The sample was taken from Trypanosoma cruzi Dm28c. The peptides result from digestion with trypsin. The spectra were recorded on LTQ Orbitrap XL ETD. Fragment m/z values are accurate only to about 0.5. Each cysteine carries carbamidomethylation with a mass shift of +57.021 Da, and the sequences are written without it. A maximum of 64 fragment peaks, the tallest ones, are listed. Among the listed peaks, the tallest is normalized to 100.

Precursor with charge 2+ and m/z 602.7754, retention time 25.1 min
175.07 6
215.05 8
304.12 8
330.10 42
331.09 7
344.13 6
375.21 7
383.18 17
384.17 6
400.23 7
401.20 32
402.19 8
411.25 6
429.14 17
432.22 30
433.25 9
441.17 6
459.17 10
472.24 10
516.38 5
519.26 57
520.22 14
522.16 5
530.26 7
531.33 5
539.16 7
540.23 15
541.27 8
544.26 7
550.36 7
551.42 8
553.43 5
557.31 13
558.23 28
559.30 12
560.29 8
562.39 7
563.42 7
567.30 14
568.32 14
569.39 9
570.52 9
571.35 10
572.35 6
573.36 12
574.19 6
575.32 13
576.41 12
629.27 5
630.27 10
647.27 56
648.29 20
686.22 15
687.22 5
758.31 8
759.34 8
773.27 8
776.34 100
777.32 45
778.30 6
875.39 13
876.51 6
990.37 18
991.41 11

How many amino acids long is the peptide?
Number of residues: 11.

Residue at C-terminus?
R, arginine.

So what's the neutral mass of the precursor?
1203.536 Da, where the mass equals 2 times (m/z − 1.00728).

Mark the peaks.
175.07 is y1, 215.05 is b2, 304.12 is y2, 330.10 is b3, 375.21 is y3, 401.20 is a4, 411.25 is b4-18, 429.14 is b4, 432.22 is y4, 433.25 is y4+i, 519.26 is y5, 520.22 is y5+i, 530.26 is a5, 540.23 is b5-18, 558.23 is b5, 559.30 is b5+i, 629.27 is y6-18, 630.27 is y6-17, 647.27 is y6, 648.29 is y6+i, 686.22 is b6, 687.22 is b6+i, 758.31 is y7-18, 759.34 is y7-17, 773.27 is b7, 776.34 is y7, 777.32 is y7+i, 875.39 is y8, 876.51 is y8+i, 990.37 is y9, 991.41 is y9+i

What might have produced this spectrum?
VDDVEQSGAER
Assignment confidence: confident, 99%

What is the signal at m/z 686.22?
The ion at m/z 686.22 is b6, corresponding to the first 6 residues (VDDVEQ), charge 1+.

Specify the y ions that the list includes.
y1, y2, y3, y4, y5, y6, y7, y8 and y9.

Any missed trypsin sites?
None.